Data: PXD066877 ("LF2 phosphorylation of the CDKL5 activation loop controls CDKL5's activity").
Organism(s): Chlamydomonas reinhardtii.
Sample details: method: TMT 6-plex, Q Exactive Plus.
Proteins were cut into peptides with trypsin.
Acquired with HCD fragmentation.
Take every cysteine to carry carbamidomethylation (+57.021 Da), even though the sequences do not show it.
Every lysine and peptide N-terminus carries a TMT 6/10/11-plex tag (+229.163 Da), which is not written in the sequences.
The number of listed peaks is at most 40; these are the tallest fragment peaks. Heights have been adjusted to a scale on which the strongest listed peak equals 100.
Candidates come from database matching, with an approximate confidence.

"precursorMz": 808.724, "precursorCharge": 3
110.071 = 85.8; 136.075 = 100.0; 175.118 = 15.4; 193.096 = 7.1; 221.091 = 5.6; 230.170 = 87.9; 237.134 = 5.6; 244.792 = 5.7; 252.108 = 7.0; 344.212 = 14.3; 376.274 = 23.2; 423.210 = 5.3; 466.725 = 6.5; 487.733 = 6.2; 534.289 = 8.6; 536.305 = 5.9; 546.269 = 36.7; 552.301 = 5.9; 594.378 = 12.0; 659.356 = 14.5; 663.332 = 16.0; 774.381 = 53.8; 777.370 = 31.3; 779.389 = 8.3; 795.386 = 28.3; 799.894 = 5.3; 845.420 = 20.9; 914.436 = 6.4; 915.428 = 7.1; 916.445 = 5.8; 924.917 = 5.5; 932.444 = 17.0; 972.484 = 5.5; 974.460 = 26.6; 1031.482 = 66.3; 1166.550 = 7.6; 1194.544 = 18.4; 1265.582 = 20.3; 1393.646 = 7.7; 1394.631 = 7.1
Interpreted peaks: immonium H 110.071, immonium Y 136.075, internal-GY-CO 193.096, internal-GY 221.091, whole tag 230.170, b1 344.212, y1 376.274, y5^2 466.725, y2 536.305, b3 546.269, b4 659.356, b5 774.381, y4 779.389, b6 845.420, y5-H2O 914.436, y5 932.444, b7 974.460, b8 1031.482, a9 1166.550, b9 1194.544, b10 1265.582, b11 1393.646
Matches:
#1 NSDLDAEGYAQVH[Oxidation]NECK: tentative, 50%
Precursor neutral mass: 2423.150 Da